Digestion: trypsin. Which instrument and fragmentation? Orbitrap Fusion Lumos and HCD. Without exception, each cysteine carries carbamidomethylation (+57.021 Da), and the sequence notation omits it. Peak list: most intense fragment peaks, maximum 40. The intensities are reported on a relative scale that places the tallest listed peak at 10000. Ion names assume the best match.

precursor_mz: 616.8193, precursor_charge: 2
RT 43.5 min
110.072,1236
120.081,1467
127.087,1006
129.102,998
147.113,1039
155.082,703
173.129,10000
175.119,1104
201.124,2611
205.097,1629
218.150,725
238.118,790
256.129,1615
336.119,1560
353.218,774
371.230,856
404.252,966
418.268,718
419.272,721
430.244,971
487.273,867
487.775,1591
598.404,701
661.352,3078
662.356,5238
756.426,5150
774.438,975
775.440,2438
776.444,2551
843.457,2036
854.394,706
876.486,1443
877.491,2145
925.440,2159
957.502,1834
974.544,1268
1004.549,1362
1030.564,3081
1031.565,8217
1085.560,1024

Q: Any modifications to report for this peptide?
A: No, none.

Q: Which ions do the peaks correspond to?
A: 175.119 y1; 756.426 y6; 843.457 y7; 957.502 y8; 1085.560 y10; 205.097 b2; 120.081 imm. F

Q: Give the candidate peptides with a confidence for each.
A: FGANSPEIIER - confident

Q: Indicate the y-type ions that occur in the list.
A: y1, y6, y7, y8 and y10.